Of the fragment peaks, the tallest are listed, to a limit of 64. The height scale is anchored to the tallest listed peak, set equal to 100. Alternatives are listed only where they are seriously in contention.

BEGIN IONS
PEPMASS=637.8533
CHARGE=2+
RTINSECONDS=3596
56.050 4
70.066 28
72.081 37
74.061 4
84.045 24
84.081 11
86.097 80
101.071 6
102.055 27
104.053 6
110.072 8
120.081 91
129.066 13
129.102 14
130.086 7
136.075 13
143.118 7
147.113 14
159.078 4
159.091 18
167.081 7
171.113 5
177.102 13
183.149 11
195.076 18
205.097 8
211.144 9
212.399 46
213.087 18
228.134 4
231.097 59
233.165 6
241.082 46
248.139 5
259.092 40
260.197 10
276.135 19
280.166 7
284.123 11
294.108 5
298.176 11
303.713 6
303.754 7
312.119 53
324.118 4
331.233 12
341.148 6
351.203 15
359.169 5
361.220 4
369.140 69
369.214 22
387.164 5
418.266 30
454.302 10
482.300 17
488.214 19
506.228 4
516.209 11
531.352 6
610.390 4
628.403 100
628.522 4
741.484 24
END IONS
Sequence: EEAGFLPLSALK [0.99]
Elemental formula: C59H95N13O18
Calculated mass: 1273.6918 Da
Precursor mass error: +0.2 ppm
Share of listed intensity explained: 74%
Source protein: GTP-binding protein YqeH (FTRO_0060290, A0A3F3HGW9)
Position in protein: 43-54
Taxon: Fructobacillus tropaeoli
Peak identities: y6 628.403; F immonium 120.081; L/I immonium 86.097; b4-H2O 369.140; a2 231.097; b3-H2O 312.119; b2-H2O 241.082; b2 259.092; y4 418.266; P immonium 70.066; a1 102.055; E-H2O immonium 84.045; y7 741.484; internal PLSA 369.214; internal AGF 276.135; internal PLSAL 482.300; y1-H2O 129.102; y1 147.113; internal GF-CO 177.102; internal AG 129.066; y3 331.233; K-NH3 immonium 84.081; internal LP-CO 183.149; b5-H2O 516.209; internal PLS 298.176; y2 260.197; internal LP 211.144; internal GF 205.097; y1-NH3 130.086; internal PLS-H2O 280.166; internal AG-CO 101.071; y5 531.352; y6-H2O 610.390; internal SA 159.078

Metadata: The sample material stems from Fructobacillus tropaeoli. Experimental condition: strain: CRL 2034; material: cell-free extract; medium: MRSf; time: 24 h growth; extract: size-exclusion chromatography selenium peak fraction, trypsin digest. Protease used: trypsin. Mass spectrometer Q Exactive HF, fragmentation HCD.